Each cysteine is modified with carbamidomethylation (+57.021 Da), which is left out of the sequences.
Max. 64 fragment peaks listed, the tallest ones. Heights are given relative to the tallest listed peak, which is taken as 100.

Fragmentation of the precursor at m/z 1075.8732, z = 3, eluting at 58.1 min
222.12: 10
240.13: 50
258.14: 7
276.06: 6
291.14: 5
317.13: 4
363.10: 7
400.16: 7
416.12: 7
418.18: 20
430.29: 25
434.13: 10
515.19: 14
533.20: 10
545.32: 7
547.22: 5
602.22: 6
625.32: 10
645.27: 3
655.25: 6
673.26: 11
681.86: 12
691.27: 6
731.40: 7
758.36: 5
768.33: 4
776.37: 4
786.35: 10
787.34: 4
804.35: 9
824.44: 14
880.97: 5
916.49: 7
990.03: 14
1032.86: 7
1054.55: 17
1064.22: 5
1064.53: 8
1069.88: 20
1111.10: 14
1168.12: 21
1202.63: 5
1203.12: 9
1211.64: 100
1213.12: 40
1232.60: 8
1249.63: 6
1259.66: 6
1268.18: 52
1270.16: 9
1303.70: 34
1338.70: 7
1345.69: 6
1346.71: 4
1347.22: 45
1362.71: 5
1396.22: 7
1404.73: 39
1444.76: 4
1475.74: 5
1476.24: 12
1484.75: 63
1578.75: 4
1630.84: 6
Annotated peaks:
* 430.29 = y3
* 545.32 = y4
* 1249.63 = y11
* 625.32 = y11²⁺
* 1362.71 = y12
* 681.86 = y12²⁺
* 731.40 = y13²⁺
* 824.44 = y14²⁺
* 880.97 = y15²⁺
* 916.49 = y16²⁺
* 990.03 = y17²⁺
* 1054.55 = y18²⁺
* 1111.10 = y19²⁺
* 1168.12 = y20²⁺
* 1211.64 = y21²⁺
* 1268.18 = y22²⁺
* 1303.70 = y23²⁺
* 1347.22 = y24²⁺
* 1404.73 = y25²⁺
* 1484.75 = y26²⁺
* 1032.86 = y27³⁺
* 258.14 = b2
* 418.18 = b3
* 533.20 = b4
* 691.27 = b6
* 804.35 = b7
* 1578.75 = b14
* 1232.60 = y11-NH3
* 1345.69 = y12-NH3
* 1444.76 = y13-NH3
* 1630.84 = y14-NH3
* 1202.63 = y21-H2O²⁺
* 1203.12 = y21-NH3²⁺
* 1259.66 = y22-NH3²⁺
* 1338.70 = y24-NH3²⁺
* 1396.22 = y25-NH3²⁺
* 1475.74 = y26-H2O²⁺
* 1476.24 = y26-NH3²⁺
* 240.13 = b2-H2O
* 400.16 = b3-H2O
* 515.19 = b4-H2O
* 602.22 = b5-H2O
* 673.26 = b6-H2O
* 786.35 = b7-H2O
* 787.34 = b7-NH3
* 1069.88 = precursor-H2O³⁺
* 276.06 = internal-CD
* 363.10 = internal-CDS
* 434.13 = internal-CDSA
Best hit: EKCDSAISNLEFAIWVLGNFGTVEDVRR [high, 99%]
Modified residues: only the fixed ones
Chemical formula: C142H221N39O45S
Precursor error: +1.6 ppm
Matched intensity: 87%
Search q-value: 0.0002
Observed mass: 3224.598 Da
Stretches of unproven order: G18-E24, V26-R28

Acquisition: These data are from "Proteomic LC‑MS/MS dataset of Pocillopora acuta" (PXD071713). The biological material was derived from Pocillopora acuta. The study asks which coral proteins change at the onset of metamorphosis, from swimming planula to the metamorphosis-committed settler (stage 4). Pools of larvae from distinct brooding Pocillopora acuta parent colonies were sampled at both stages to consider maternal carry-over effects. Proteolytic enzyme: trypsin. Instrument = Q Exactive HF; fragmentation = HCD.